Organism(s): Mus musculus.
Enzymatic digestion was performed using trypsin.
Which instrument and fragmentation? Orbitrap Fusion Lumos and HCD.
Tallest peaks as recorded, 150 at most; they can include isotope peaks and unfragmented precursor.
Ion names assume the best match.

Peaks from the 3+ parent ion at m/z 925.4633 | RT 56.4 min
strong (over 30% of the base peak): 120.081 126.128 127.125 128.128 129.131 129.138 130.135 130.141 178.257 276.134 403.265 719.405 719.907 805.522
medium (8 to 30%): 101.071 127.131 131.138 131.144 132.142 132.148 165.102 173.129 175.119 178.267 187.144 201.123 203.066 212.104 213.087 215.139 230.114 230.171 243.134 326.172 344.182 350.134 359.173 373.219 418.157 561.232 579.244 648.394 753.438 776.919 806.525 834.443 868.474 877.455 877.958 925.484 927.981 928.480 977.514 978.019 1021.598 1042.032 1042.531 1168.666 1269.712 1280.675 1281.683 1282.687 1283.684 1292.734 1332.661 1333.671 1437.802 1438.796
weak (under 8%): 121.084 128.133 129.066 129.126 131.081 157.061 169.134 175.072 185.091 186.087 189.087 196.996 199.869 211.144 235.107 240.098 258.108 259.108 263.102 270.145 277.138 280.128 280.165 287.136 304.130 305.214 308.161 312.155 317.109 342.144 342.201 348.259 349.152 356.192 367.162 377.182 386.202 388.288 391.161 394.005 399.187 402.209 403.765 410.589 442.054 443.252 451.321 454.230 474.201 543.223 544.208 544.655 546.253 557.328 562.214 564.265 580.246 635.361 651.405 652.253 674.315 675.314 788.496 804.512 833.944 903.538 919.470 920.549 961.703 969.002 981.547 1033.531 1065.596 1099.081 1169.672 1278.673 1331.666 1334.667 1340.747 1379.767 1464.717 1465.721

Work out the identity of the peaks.
y1+ (175.119) | y3+ (373.219) | y4+ (805.522) | y4++ (403.265) | y5+ (920.549) | y6+ (1021.598) | y7+ (1168.666) | y8+ (1269.712) | y8++ (635.361) | y9+ (1340.747) | y10+ (1437.802) | y10++ (719.405) | y11++ (776.919) | y12++ (833.944) | y13++ (877.455) | y14++ (927.981) | y15++ (977.514) | y16++ (1042.032) | b2+ (203.066) | b3+ (350.134) | b5+ (579.244) | y3-NH3+ (356.192) | y4-NH3+ (788.496) | y15-NH3++ (969.002) | y16-NH3++ (1033.531) | b5-H2O+ (561.232) | b5-NH3+ (562.214) | b6-H2O+ (674.315) | a2+ (175.072) | prec-H2O+++ (919.470) | internal VT-CO (173.129) | internal DP-CO (185.091) | internal TL-CO (187.144) | internal TS (189.087) | internal VT (201.123) | internal QT-H2O (212.104) | internal DP (213.087) | internal TL (215.139) | internal QT (230.114) | internal DF-CO (235.107) | internal LE (243.134) | internal DF (263.102) | internal PAT (270.145) | internal FQ (276.134) | internal SND (317.109) | internal TLE-H2O (326.172) | internal LEV (342.201) | internal TLE (344.182) | internal FQT-H2O (359.173) | internal FQT (377.182) | internal DFQ (391.161) | internal TSND (418.157) | internal TLEV (443.252) | immonium Q (101.071) | immonium F (120.081) | tag ion (305.214) | reporter ion (126.128) | reporter ion (127.125) | reporter ion (127.131) | reporter ion (128.128) | reporter ion (128.133) | reporter ion (129.126) | reporter ion (129.131) | reporter ion (129.138) | reporter ion (130.135) | reporter ion (130.141) | reporter ion (131.138) | reporter ion (131.144) | reporter ion (132.142) | reporter ion (132.148) | immonium F isotope (121.084) | internal FQ isotope (277.138) | y4++ isotope (403.765) | b5+ isotope (580.246) | b6-H2O+ isotope (675.314) | y10++ isotope (719.907) | y4+ isotope (806.525) | y12++ isotope (834.443) | y13++ isotope (877.958) | y14++ isotope (928.480) | y15++ isotope (978.019) | y16++ isotope (1042.531) | y7+ isotope (1169.672) | y10+ isotope (1438.796)

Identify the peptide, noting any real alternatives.
SDFQTLEVTSNDPATFTDK(tmtpro)PTR
Reliability: near certain

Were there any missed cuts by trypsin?
It has none.

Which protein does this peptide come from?
Platelet endothelial cell adhesion molecule (Pecam1, Q08481), residues 438 to 459.

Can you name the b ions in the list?
b2, b3 and b5.

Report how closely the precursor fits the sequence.
The theoretical m/z is 925.4650, which gives an error of -1.8 ppm.